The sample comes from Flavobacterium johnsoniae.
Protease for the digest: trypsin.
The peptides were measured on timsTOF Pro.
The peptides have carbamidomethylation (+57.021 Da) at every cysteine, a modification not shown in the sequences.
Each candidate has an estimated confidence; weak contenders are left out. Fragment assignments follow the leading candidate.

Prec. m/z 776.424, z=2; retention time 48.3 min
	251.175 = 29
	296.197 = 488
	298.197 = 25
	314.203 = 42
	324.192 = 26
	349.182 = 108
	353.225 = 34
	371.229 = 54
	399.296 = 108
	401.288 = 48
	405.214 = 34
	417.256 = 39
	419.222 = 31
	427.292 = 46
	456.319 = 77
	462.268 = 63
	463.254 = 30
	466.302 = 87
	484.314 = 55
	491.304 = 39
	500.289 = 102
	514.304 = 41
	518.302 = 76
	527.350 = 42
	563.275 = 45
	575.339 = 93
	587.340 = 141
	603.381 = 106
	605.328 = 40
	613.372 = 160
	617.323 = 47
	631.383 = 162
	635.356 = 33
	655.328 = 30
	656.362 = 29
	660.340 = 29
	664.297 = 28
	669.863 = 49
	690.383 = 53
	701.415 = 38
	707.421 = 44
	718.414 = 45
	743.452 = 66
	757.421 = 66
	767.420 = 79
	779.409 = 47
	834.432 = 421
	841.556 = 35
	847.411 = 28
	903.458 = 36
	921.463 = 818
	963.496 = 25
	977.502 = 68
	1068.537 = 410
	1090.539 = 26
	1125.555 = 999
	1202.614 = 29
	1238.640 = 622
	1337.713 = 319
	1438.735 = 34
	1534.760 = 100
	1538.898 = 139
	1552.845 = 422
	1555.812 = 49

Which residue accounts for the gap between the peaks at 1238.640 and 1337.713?
It works out to 99.073, which fits valine (V) (residue mass 99.068).

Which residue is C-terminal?
Arginine (R).

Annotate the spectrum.
- y3+, 349.182
- y4+, 462.268
- y6+, 690.383
- y8+, 834.432
- y9+, 921.463
- y10+, 1068.537
- y11+, 1125.555
- y11++, 563.275
- y12+, 1238.640
- y13+, 1337.713
- b3+, 314.203
- b4+, 427.292
- b5+, 484.314
- b6+, 631.383
- b7+, 718.414
- b10+, 977.502
- y9-H2O+, 903.458
- b3-H2O+, 296.197
- b5-H2O+, 466.302
- b6-H2O+, 613.372
- b8-H2O+, 757.421
- a4+, 399.296
- a5+, 456.319
- prec-H2O++, 767.420
- internal TVLG, 371.229
- internal LGFS, 405.214

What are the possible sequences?
ITVLGFSGSDILSSR (prob. 99%)

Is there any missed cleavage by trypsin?
The peptide contains none.